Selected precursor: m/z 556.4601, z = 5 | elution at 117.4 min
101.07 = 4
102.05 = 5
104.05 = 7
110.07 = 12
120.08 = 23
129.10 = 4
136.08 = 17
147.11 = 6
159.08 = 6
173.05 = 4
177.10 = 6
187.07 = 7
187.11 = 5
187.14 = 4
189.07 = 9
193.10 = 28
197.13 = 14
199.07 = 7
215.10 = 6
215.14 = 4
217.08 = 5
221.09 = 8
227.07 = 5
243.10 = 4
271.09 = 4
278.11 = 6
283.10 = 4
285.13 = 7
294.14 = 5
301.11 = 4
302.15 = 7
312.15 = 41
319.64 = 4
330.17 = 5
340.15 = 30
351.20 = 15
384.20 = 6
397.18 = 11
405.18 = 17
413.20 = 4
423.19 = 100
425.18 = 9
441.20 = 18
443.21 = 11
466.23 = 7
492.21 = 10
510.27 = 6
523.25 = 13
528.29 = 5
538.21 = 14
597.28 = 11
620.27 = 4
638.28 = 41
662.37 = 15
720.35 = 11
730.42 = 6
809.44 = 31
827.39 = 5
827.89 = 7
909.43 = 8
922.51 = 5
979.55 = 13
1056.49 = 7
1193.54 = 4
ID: GYGFITGEDGQDVFVHFSAIN[+0.9840]GDGFK
Reliability: 99%
Chemical formula: C127H176N30O41
Calculated mass: 2777.2609 Da
Precursor error: +1.1 ppm
Residues the ladder does not order: G1-Y2, I5-Q11, D12-V13, F14-V15, S18-I20, G24-F25
Interpreted peaks: 101.07 (immonium Q); 102.05 (immonium E); 110.07 (immonium H); 120.08 (immonium F); 129.10 (y1-H2O); 136.08 (immonium Y); 147.11 (y1); 193.10 (a2); 221.09 (b2); 278.11 (b3); 301.11 (int(DGQ)); 319.64 (y6^2); 351.20 (y3); 384.20 (int(FVH)); 397.18 (a4); 425.18 (b4); 466.23 (y4); 523.25 (y5); 597.28 (y11^2); 620.27 (y6-H2O); 638.28 (y6); 720.35 (y13^2); 827.39 (y15^2); 827.89 (y15^2+i); 909.43 (y9); 1056.49 (y10); 1193.54 (y11)

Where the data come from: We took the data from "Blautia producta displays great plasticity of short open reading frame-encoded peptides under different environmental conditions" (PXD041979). Organism(s): Blautia producta ATCC 27340 = DSM 2950. Sample conditions: strain: DSM 2950; genome: CP039126; material: cells; time: exponential phase; medium: YCFA; extract: low-molecular-weight fraction, basic depletion (ACN/TEAB). Cleavage enzyme: trypsin. The experiment used HCD for fragmentation.